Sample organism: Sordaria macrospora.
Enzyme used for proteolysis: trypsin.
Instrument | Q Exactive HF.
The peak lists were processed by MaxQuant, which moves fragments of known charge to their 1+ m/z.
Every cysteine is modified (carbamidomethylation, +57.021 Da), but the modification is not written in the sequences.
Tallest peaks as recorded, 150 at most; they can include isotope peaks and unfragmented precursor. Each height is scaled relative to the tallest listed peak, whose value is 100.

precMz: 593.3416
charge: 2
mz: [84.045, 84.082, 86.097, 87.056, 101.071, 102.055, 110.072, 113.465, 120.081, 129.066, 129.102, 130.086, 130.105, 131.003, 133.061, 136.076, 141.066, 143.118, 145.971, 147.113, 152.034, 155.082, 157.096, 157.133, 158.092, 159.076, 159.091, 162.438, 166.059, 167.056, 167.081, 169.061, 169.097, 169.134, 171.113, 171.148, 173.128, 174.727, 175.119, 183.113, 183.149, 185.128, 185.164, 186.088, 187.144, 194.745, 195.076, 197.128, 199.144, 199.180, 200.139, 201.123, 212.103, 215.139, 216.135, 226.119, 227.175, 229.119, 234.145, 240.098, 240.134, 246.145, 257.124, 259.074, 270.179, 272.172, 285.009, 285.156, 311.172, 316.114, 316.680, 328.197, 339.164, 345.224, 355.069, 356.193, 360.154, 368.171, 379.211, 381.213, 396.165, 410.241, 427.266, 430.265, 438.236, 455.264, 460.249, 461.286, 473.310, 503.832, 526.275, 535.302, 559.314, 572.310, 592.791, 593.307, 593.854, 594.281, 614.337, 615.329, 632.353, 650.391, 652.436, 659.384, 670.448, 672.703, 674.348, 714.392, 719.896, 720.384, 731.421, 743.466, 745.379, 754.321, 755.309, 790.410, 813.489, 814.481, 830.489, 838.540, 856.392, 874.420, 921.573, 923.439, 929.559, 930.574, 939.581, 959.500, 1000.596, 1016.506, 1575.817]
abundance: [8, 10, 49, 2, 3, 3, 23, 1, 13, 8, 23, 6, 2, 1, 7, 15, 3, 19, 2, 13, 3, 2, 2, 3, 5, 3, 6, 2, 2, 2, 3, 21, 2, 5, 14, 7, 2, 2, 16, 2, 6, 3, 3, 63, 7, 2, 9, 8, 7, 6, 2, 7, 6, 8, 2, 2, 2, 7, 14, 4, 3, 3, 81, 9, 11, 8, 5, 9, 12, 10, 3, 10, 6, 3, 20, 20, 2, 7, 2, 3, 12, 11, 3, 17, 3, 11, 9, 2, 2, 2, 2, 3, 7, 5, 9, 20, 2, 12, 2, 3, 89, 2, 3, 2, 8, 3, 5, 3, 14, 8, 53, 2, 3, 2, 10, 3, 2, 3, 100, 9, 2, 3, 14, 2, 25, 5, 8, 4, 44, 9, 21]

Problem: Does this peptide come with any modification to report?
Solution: No, nothing to report.

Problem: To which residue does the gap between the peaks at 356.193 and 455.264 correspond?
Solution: That is a gap of 99.071, so it matches valine (V) (residue mass 99.068).

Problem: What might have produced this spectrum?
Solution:
1. GQAVVVPGVGFR 99%

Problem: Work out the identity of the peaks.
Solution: y1 (175.119), y3 (379.211), y5 (535.302), y6 (632.353), y6^2 (316.680), y7 (731.421), y8 (830.489), y9 (929.559), y10 (1000.596), b2 (186.088), b3 (257.124), b4 (356.193), b5 (455.264), y6-17 (615.329), y7-17 (714.392), b2-17 (169.061), b3-17 (240.098), b4-17 (339.164), b5-17 (438.236), a2 (158.092), a4 (328.197), a5 (427.266), internal GV-28 (129.102), internal AV-28 (143.118), internal PG (155.082), internal GV (157.096), internal VP-28 (169.134), internal AV (171.113), internal VV-28 (171.148), internal VP (197.128), internal VV (199.144), internal PGVG (311.172), Imm-Q-17 (84.045), Imm-Q (101.071), Imm-F (120.081), internal GV-28 M+1 (130.105)